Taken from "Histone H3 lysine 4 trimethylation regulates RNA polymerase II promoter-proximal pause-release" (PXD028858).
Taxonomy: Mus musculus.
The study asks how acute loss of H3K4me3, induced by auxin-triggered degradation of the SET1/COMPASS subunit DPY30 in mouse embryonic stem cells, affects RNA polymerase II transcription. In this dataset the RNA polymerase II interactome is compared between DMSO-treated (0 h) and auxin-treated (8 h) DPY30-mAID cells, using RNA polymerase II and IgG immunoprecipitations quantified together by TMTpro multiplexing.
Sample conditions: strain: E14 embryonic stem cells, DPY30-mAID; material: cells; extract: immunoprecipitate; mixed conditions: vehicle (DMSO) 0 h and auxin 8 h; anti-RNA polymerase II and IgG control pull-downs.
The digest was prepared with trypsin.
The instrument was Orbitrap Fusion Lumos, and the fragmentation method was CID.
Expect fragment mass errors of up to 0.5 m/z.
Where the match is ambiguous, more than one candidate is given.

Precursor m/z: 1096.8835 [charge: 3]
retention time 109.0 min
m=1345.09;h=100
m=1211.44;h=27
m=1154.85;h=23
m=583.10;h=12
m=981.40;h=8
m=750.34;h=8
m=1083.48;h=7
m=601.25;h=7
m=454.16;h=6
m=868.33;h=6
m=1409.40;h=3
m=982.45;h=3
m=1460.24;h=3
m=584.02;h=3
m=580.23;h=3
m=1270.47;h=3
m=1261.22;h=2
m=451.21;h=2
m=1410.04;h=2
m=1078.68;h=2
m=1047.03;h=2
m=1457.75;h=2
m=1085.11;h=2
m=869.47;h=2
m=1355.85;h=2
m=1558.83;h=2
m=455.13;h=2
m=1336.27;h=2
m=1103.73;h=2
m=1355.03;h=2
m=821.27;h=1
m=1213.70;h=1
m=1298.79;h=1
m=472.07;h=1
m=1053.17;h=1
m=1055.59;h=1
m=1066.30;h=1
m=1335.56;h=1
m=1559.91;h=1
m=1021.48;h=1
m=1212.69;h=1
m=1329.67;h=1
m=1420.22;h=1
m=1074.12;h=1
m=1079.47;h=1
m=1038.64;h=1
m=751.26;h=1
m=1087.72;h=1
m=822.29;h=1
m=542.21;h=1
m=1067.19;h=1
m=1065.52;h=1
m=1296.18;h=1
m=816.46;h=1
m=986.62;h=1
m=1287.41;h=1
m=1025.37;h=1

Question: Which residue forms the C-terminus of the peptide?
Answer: Lysine, written K.

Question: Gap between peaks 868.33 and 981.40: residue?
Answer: Between the peaks lies a gap of 113.07, matching leucine or isoleucine (L/I), for which the residue mass is 113.08.

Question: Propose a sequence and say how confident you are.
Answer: [+42.0106]-AEQTEPAVITPAM[+15.9949]LEEEEQLEAAGLEK[+304.2071]
Match confidence: 99%
Other possibilities: nothing close

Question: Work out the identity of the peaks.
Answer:
m/z 451.21: y1
m/z 454.16: b4-H2O
m/z 455.13: b4-H2O iso1
m/z 580.23: y2
m/z 583.10: b5-H2O
m/z 584.02: b5-H2O iso1
m/z 601.25: b5
m/z 750.34: y4
m/z 868.33: b8
m/z 869.47: b8 iso1
m/z 981.40: b9
m/z 982.45: b9 iso1
m/z 1154.85: y18 2+
m/z 1211.44: y19 2+
m/z 1270.47: b23 2+
m/z 1345.09: y22 2+
m/z 1409.40: y23 2+
m/z 1460.24: y24 2+

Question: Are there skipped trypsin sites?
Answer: No site was missed.

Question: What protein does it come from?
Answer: Lymphocyte-specific helicase (Hells, Q60848), residues 2 to 28.

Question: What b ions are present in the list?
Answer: b5, b8, b9 and b23.

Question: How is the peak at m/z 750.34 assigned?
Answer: It is y4 at m/z 750.34: the last 4 residues (GLEK), charge 1+.